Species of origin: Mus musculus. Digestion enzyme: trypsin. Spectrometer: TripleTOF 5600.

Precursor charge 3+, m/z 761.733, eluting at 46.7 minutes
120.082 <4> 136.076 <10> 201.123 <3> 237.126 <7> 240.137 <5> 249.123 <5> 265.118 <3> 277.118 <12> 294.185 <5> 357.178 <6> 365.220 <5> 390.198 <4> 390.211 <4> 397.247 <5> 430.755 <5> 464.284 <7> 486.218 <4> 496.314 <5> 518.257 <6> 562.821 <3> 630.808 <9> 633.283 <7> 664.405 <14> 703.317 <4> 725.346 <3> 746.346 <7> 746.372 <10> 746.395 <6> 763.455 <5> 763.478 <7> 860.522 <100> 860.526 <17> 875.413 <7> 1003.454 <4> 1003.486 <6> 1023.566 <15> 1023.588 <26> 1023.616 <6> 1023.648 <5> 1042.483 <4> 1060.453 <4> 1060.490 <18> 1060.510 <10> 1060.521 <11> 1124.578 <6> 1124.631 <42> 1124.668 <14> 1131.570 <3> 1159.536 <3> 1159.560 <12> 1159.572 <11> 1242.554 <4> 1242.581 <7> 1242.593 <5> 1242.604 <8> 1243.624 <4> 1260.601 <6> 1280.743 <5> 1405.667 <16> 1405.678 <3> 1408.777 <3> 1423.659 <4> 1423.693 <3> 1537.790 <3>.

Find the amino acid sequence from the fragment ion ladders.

The precursor has m/z 761.733 and charge 3+, which gives a neutral mass of 2282.177 Da.

Starting from water plus a proton (19.018), the y series reads from the C-terminus:
y2 294.185: +275.167 = a gap that fits F + K (order open)
y3 365.220: +71.035 = A
y4 464.284: +99.064 = V
y6 664.405: +200.121 = a gap that fits L/I + S, or T + V (order open)
y7 763.478: +99.073 = V
y8 860.526: +97.048 = P
y9 1023.588: +163.062 = Y
y10 1124.631: +101.043 = T
y? 1408.777: +284.146 = a gap that fits F + H, or Q + R (order open)
Last y ion to MH+: 874.41 = an unresolved gap

Take a proton (1.007) as the start and read the b series from the N-terminus:
b2 277.118: +276.111 = a gap that fits E + F (order open)
b3 390.198: +113.080 = L/I
b4 518.257: +128.059 = Q
b5 633.283: +115.026 = D
b6 746.372: +113.089 = L/I
b7 875.413: +129.041 = E
b8 1003.486: +128.073 = Q
b9 1060.490: +57.004 = G
b10 1159.560: +99.070 = V
b11 1260.601: +101.041 = T
b12 1423.659: +163.058 = Y

What the steps support is <276.111>LQDLEQGVTYPV<200.121>VA<275.167>; they leave the rest open. I and L are not distinguished.

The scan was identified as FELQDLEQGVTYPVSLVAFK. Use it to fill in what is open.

FE weighs 276.111, for the gap of 276.111.
SL weighs 200.116, for the gap of 200.121.
FK weighs 275.163, for the gap of 275.167.
Whole peptide: calculated 2282.183 Da, measured 2282.177.

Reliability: high
What each peak is: y2 = 294.185, y3 = 365.220, y4 = 464.284, y6 = 664.405, y7 = 763.478, y8 = 860.526, y9 = 1023.588, y10 = 1124.631, y10++ = 562.821, y12 = 1280.743, y13 = 1408.777, b2 = 277.118, b3 = 390.198, b4 = 518.257, b5 = 633.283, b6 = 746.372, b7 = 875.413, b8 = 1003.486, b9 = 1060.490, b10 = 1159.560, b11 = 1260.601, b12 = 1423.659, b9-H2O = 1042.483, b11-H2O = 1242.604, b12-H2O = 1405.667, a2 = 249.123, a10 = 1131.570, internal VT = 201.123, internal TY = 265.118, internal LQD = 357.178, internal PVSL = 397.247, internal ELQD = 486.218, internal PVSLV = 496.314, imm(F) = 120.082, imm(Y) = 136.076